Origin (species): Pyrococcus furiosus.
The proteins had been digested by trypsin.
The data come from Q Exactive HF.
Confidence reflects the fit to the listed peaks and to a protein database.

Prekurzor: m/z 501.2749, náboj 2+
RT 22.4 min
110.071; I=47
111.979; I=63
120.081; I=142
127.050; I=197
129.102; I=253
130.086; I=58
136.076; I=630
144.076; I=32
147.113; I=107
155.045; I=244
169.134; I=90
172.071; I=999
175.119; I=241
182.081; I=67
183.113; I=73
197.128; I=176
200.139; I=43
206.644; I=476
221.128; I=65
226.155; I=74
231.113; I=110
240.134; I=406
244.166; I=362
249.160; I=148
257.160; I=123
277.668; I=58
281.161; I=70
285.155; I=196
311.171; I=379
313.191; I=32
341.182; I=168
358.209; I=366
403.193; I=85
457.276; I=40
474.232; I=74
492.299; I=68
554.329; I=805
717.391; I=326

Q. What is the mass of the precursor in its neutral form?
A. Mass (neutral) 1000.535 Da, computed as (m/z − 1.00728) × 2.

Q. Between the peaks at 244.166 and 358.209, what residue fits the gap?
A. That is a gap of 114.043, so it matches asparagine (N) (residue mass 114.043).

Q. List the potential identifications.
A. GNIYPVNPK - very high

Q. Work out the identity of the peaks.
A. 147.113 y(1) | 244.166 y(2) | 358.209 y(3) | 457.276 y(4) | 554.329 y(5) | 277.668 y(5) 2+ | 717.391 y(6) | 172.071 b(2) | 285.155 b(3) | 129.102 y(1)-H2O | 130.086 y(1)-NH3 | 226.155 y(2)-H2O | 341.182 y(3)-NH3 | 155.045 b(2)-NH3 | 144.076 a(2) | 257.160 a(3) | 169.134 int(PV-CO) | 197.128 int(PV) | 311.171 int(PVN) | 474.232 int(YPVN) | 136.076 imm. Y

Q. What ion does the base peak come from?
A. m/z 172.071 is identified as b(2), representing the first 2 residues (GN), charge 1+.